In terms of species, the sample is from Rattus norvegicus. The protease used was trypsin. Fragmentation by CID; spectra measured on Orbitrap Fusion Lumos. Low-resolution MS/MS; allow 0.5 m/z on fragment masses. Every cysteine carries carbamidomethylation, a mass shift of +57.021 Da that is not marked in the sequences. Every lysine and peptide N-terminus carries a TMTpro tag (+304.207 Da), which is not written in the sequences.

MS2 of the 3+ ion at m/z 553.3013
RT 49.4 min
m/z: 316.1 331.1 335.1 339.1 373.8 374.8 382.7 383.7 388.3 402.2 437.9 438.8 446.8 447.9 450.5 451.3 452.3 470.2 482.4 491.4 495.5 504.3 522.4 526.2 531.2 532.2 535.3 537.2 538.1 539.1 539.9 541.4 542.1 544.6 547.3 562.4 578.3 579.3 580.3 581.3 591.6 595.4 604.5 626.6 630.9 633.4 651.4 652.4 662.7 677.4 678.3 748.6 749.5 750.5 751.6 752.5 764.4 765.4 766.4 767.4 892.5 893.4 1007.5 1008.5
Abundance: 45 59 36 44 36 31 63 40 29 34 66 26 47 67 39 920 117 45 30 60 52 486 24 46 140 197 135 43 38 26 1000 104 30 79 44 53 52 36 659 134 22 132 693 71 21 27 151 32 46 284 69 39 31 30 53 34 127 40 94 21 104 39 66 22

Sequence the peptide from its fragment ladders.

A precursor at m/z 553.3013 with charge 3+ means a neutral mass of 1656.882 Da.

y series, C-terminal end first, starting from the mass of water plus a proton (19.018):
y1 451.3: +432.3 = K(+304.21)
y2 580.3: +129.0 = E
y3 651.4: +71.1 = A
y4 766.4: +115.0 = D
Whole peptide (MH+) minus the last y ion: 891.5 = a gap of unknown composition

b series read N-terminus first; origin at a proton (1.007):
b 578.3: +577.3 = a gap (could be C(+57.02) + L/I, or S + W, after taking off the terminal +304.21, in either order)
b 677.4: +99.1 = V
b 764.4: +87.0 = S
b 892.5: +128.1 = Q
b 1007.5: +115.0 = D
From the final b ion to the whole peptide (MH+ minus water): 632.4 = a gap of unknown composition

Sequence with mass gaps: <577.3>VSQDAEK.

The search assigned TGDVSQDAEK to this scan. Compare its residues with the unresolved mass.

577.3: [TMTpro]-TGD, 577.303 by calculation
The peptide's calculated mass is 1656.882 Da.

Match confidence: 99%
Assignments: b(5)^2 382.7, b(6)^2 446.8, y(5)^2 447.9, y(1) 451.3, y(1) iso1 452.3, y(6)^2 491.4, b(7)^2 504.3, b(8)^2 539.9, b(3) 578.3, y(2) 580.3, y(2) iso1 581.3, b(9)-H2O^2 595.4, b(9)^2 604.5, y(3)-H2O 633.4, y(3) 651.4, y(3) iso1 652.4, b(4) 677.4, b(4) iso1 678.3, b(5) 764.4, b(5) iso1 765.4, y(4) 766.4, y(4) iso1 767.4, b(6) 892.5, b(6) iso1 893.4, b(7) 1007.5, b(7) iso1 1008.5